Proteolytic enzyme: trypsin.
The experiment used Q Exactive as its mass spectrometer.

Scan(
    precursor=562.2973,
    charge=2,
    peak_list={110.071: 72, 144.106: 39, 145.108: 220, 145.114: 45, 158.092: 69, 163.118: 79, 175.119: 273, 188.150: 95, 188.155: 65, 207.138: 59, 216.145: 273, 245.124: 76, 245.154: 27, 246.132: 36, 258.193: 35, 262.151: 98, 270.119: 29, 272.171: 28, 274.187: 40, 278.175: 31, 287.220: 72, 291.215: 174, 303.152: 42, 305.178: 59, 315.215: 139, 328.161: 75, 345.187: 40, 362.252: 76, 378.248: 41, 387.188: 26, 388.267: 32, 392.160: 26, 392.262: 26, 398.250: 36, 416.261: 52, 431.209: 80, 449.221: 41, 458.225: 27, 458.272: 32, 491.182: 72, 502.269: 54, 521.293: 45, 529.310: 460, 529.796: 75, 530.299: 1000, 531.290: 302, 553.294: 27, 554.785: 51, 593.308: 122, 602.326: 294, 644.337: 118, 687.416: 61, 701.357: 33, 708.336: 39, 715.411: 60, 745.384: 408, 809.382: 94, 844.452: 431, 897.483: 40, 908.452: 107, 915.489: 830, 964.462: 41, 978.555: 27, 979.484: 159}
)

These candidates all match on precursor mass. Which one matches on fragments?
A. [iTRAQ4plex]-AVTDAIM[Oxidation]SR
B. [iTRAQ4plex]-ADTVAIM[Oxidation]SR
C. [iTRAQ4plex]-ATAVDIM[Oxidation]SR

Option A: [iTRAQ4plex]-AVTDAIM[Oxidation]SR. For the b and y ions, the match counts are 12 for A, 8 for B and 6 for C.

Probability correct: 99%
Marked peaks:
cleaved tag 145.108
y1-NH3 158.092
y1 175.119
a1 188.150
b1 216.145
y2-NH3 245.124
y2 262.151
a2 287.220
b2 315.215
y3-CH4SO 345.187
int(VTDA) 387.188
a3 388.267
y3-NH3 392.160
b3-H2O 398.250
b3 416.261
y4-CH4SO 458.272
y5-CH4SO 529.310
precursor-CH4SO^2+ 530.299
b4 531.290
precursor-H2O^2+ 553.294
y5 593.308
b5 602.326
y6-CH4SO 644.337
a6 687.416
y6 708.336
b6 715.411
y7-CH4SO 745.384
y7 809.382
y8-CH4SO 844.452
y8 908.452